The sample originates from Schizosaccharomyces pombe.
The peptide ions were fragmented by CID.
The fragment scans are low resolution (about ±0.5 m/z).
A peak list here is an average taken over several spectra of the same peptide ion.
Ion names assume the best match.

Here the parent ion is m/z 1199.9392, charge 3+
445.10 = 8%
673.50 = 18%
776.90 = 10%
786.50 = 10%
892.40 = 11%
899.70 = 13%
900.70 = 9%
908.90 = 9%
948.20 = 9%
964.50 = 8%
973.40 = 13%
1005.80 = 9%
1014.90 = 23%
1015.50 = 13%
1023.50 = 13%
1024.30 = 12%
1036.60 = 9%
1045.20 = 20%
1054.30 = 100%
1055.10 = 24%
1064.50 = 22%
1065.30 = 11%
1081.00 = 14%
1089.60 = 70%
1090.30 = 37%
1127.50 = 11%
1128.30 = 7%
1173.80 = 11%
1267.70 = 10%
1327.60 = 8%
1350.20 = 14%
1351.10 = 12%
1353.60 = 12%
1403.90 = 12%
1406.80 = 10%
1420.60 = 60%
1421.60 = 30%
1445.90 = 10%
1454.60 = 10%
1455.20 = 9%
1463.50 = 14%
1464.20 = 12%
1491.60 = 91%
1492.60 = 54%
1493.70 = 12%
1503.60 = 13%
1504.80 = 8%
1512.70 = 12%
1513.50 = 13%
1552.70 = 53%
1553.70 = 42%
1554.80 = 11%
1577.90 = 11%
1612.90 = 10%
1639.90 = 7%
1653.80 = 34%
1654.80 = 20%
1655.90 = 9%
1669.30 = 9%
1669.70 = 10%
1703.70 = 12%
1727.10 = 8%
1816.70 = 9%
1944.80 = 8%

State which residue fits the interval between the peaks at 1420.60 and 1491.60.
The match is alanine (A): gap 71.00, residue mass 71.04.

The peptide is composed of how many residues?
Residue count: 35.

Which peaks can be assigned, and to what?
445.10 [y4], 673.50 [y6], 786.50 [y7], 899.70 [y8], 1327.60 [y12], 1552.70 [y14], 776.90 [y14^2+], 1653.80 [y15], 948.20 [y17^2+], 1005.80 [y18^2+], 1054.30 [y19^2+], 1089.60 [y20^2+], 1267.70 [y24^2+], 1353.60 [y26^2+], 1639.90 [y33^2+], 892.40 [b9], 1064.50 [b11], 1420.60 [b15], 1491.60 [b16], 1703.70 [b18], 1816.70 [b19], 908.90 [b19^2+], 1944.80 [b20], 973.40 [b20^2+], 1023.50 [b21^2+], 1350.20 [b27^2+], 1406.80 [b28^2+], 1463.50 [b29^2+], 1512.70 [b30^2+], 1612.90 [b32^2+], 1669.70 [b33^2+], 1045.20 [y19-H2O^2+], 900.70 [y8 M+1], 1065.30 [b11 M+1], 1421.60 [b15 M+1], 1492.60 [b16 M+1], 1553.70 [y14 M+1], 1654.80 [y15 M+1]

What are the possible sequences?
RYGSSAGNVGDEGGIAPDLQTPQEALDLIVEAINK - firm

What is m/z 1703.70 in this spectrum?
That peak, m/z 1703.70, is b18: the first 18 residues (RYGSSAGNVGDEGGIAPD), charge 1+.

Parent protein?
Enolase 1-1 (eno101, P40370), residues 200 to 234.